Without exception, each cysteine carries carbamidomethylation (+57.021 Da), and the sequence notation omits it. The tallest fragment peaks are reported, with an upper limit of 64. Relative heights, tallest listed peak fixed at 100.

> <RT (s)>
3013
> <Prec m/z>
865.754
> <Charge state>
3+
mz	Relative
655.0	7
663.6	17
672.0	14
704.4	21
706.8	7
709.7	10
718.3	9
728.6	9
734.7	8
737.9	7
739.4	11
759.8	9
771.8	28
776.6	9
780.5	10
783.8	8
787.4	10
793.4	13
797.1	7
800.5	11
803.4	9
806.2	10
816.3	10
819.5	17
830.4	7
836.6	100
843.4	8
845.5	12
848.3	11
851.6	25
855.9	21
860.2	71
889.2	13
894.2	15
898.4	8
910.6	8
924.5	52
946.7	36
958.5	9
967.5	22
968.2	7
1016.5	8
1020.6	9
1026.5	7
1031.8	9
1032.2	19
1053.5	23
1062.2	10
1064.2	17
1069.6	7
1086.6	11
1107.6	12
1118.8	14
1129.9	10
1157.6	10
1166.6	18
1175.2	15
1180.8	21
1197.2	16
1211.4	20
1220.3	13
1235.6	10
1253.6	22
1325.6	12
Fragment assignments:
* 704.4 = y6
* 819.5 = y7
* 672.0 = y12++
* 836.6 = y15++
* 894.2 = y16++
* 967.5 = y17++
* 1032.2 = y18++
* 924.5 = b8
* 1053.5 = b9
* 1166.6 = b10
* 1253.6 = b11
* 889.2 = b16++
* 946.7 = b17++
* 1062.2 = b19++
* 1118.8 = b20++
* 1211.4 = b22++
* 1086.6 = y9-NH3
* 1157.6 = y10-NH3
* 1235.6 = b11-H2O
* 737.9 = b14-H2O++
* 958.5 = y8-NH3 or y17-H2O++
Proposed sequence: AFTGREFDELSPAAQRDACLNAR [secure]
Mods: only the fixed ones
Formula: C109H171N35O37S
Calculated monoisotopic mass: 2594.2296 Da
Share of listed intensity explained: 46%
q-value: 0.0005
Protein match: Calcium-transporting ATPase (ATP2A2, A0ABM5F2E0)
Species: Pogona vitticeps

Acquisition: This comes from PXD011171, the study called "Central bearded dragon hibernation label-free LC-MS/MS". The sample analysed here came from Pogona vitticeps. The enzyme used for digestion was trypsin. Spectra from Orbitrap Fusion Lumos. Fragment masses are of low resolution, good to about 0.5 m/z.